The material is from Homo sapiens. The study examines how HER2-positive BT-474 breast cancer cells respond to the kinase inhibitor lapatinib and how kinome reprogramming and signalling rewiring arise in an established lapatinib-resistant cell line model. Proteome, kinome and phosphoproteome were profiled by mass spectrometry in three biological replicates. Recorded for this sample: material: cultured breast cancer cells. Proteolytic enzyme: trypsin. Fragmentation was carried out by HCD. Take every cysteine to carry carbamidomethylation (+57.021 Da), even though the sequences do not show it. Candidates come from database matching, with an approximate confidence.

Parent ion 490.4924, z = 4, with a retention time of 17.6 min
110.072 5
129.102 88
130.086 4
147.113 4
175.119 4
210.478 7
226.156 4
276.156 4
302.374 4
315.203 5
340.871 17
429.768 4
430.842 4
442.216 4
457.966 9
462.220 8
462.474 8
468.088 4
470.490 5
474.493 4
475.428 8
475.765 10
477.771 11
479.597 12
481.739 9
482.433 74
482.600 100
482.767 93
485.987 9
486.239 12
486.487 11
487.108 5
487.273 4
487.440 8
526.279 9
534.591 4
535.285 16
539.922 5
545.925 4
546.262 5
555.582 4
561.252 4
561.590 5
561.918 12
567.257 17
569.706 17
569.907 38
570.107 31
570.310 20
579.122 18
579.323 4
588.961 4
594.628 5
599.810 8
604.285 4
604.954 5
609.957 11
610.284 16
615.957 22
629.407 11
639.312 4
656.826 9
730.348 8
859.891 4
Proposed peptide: IKEEM[Oxidation]NEDHSTPKKEK (prob. 99%)
Modifications: oxidation on M5; Formula: C81H135N23O31S; Calculated monoisotopic mass: 1957.9415 Da; Error: -0.5 ppm; Matched intensity: 29%; Bonds covered: 9 of 15; Protein: Serine/threonine-protein kinase TAO3 (TAOK3, Q9H2K8); Taxon: Homo sapiens; Measured neutral mass: 1957.940 Da; Order taken from the database: K2-E4, H9-T11, P12-K14
Assigned peaks:
110.072 5 imm H
129.102 88 y1-18
130.086 4 y1-17
147.113 4 y1
175.119 4 ?
210.478 7 ?
226.156 4 ?
276.156 4 y2
302.374 4 ?
315.203 5 y5^2
340.871 17 ?
429.768 4 ?
430.842 4 ?
442.216 4 ?
457.966 9 ?
462.220 8 y15^4
462.474 8 y15^4+i
468.088 4 ?
470.490 5 ?
474.493 4 parent-64^4
475.428 8 ?
475.765 10 ?
477.771 11 y8^2
479.597 12 ?
481.739 9 ?
482.433 74 ?
482.600 100 ?
482.767 93 ?
485.987 9 parent-18^4
486.239 12 parent-17^4
486.487 11 parent-17^4+i
487.108 5 ?
487.273 4 ?
487.440 8 ?
526.279 9 y9-18^2
534.591 4 ?
535.285 16 y9^2
539.922 5 ?
545.925 4 ?
546.262 5 ?
555.582 4 ?
561.252 4 ?
561.590 5 ?
561.918 12 ?
567.257 17 ?
569.706 17 ?
569.907 38 ?
570.107 31 ?
570.310 20 ?
579.122 18 ?
579.323 4 ?
588.961 4 ?
594.628 5 ?
599.810 8 y10^2
604.285 4 ?
604.954 5 b15^3
609.957 11 ?
610.284 16 ?
615.957 22 y15^3
629.407 11 y5
639.312 4 ?
656.826 9 y11^2
730.348 8 y12^2
859.891 4 ?